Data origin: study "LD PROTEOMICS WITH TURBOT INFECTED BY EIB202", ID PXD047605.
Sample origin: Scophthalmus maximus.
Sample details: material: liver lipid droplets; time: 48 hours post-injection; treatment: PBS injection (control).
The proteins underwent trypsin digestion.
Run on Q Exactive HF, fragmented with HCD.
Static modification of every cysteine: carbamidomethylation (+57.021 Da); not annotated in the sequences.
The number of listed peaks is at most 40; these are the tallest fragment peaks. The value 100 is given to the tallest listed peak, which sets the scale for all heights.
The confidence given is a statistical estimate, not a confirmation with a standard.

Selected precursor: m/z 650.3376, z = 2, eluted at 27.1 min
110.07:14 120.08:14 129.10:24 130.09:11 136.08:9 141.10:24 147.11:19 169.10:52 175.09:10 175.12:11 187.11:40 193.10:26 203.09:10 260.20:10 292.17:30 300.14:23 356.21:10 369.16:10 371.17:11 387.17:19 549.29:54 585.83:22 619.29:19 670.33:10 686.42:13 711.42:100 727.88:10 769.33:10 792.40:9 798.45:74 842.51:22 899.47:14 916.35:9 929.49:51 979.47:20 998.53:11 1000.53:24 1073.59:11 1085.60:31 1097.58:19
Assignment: MAPAMSPASPALR, 90%
Formula: C55H94N16O16S2
Monoisotopic mass: 1298.6475 Da
Mass error: +10.1 ppm
Explained intensity: 54%
Cleavages seen: 6 of 12
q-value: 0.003
Neutral mass: 1298.661 Da
Order taken from the database: M1-A2, P7-L12
Identified fragments: 175.12: y1, 711.42: y7, 356.21: y7++, 798.45: y8, 929.49: y9, 1000.53: y10, 1097.58: y11, 549.29: y11++, 203.09: b2, 300.14: b3, 371.17: b4, 175.09: a2, 141.10: internal-AP-CO, 169.10: internal-AP, 387.17: internal-PAMS